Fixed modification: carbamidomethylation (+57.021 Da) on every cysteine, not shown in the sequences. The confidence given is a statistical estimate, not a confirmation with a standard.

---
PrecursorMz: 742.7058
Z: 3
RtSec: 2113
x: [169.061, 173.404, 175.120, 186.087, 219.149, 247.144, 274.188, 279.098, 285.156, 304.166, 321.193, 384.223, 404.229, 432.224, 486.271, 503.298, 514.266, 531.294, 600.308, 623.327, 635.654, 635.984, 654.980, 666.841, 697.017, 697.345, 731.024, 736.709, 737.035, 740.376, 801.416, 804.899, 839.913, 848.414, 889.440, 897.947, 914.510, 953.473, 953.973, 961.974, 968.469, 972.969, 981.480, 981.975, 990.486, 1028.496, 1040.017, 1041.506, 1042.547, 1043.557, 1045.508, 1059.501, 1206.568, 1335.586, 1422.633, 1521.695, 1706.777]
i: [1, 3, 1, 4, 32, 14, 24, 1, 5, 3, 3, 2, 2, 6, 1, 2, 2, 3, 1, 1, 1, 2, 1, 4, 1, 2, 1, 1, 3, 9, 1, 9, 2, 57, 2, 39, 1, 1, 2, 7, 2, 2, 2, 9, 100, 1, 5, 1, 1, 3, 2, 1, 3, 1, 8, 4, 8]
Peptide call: FVGQVSEFSTVEELREDVR
Match probability: 0.99
Modified residues: none; Formula: C97H152N26O34; Mass error: -0.4 ppm; Intensity explained: 87%; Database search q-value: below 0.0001; Protein's organism: Ferrimicrobium acidiphilum; Termini: one end was not made by the enzyme
Annotated peaks: 175.120 (y1); 274.188 (y2); 623.327 (y10++); 666.841 (y11++); 740.376 (y12++); 804.899 (y13++); 848.414 (y14++); 897.947 (y15++); 961.974 (y16++); 990.486 (y17++); 1040.017 (y18++); 247.144 (b2); 304.166 (b3); 432.224 (b4); 531.294 (b5); 1028.496 (y8-NH3); 889.440 (y15-NH3++); 953.473 (y16-NH3++); 981.975 (y17-NH3++); 514.266 (b5-NH3); 600.308 (b6-H2O); 1422.633 (b13-NH3); 219.149 (a2); 404.229 (a4); 503.298 (a5); 736.709 (p-H2O+++); 737.035 (p-NH3+++); 186.087 (int. GQ); 285.156 (int. VGQ); 384.223 (int. VGQV); 953.973 (y16-NH3++ M+1)

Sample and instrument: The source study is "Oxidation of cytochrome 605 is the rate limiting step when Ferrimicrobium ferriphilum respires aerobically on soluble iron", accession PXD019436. Taxon: Ferrimicrobium acidiphilum DSM 19497. Sample conditions: strain: DSM 19497; material: cells. enzyme=trypsin. Spectra were acquired by HCD fragmentation; the instrument was Orbitrap Fusion.